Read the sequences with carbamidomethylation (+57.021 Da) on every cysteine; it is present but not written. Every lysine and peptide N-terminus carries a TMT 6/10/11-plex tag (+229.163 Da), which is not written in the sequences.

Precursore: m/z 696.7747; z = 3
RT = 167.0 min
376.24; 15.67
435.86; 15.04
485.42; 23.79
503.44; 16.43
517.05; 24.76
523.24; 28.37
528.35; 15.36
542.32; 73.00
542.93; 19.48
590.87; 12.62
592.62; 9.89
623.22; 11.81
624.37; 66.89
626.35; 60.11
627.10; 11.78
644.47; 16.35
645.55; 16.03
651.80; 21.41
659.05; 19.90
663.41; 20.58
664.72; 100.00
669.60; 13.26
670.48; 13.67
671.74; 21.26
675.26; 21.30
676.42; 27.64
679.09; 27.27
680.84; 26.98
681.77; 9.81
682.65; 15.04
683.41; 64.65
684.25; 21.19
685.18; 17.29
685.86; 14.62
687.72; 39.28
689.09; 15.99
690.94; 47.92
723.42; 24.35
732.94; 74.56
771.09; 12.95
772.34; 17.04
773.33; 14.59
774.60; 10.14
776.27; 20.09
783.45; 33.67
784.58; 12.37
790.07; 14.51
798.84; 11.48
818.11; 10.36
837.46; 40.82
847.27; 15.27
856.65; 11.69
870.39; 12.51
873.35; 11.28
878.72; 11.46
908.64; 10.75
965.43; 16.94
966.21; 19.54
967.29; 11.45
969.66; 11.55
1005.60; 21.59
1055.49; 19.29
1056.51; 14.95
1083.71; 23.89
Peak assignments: y1 at 376.24, y2 at 523.24, y3 at 624.37, y4 at 723.42, y5 at 837.46, y7 at 1005.60, y7 2+ at 503.44, b4 2+ at 435.86, b5 at 969.66, b5 2+ at 485.42, b6 at 1083.71, b6 2+ at 542.32, b7 2+ at 590.87, b8 2+ at 626.35, b9 2+ at 683.41, b10 2+ at 732.94, b11 2+ at 783.45, parent-H2O 3+ at 690.94
Assignment: LKGLVNPANVTFK
Conf.: near certain
PTMs: only the fixed ones
Precursor error: -2.5 ppm
Intensity explained: 44%
Backbone bonds with an ion: 9 of 12
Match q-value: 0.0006
Protein: Acyl-protein thioesterase 1 (Lypla1, P70470)
Protein positions: 189-201
Taxon: Rattus norvegicus
Order taken from the database: L1-L4

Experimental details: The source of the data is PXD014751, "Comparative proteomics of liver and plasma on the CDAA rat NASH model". Organism(s): Rattus norvegicus. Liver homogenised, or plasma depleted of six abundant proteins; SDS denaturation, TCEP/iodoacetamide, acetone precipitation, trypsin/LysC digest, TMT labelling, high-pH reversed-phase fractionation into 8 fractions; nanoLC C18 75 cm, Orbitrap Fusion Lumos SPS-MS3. Digestion enzyme: trypsin. Acquired on Orbitrap Fusion Lumos with CID. Fragment masses are of low resolution, good to about 0.5 m/z.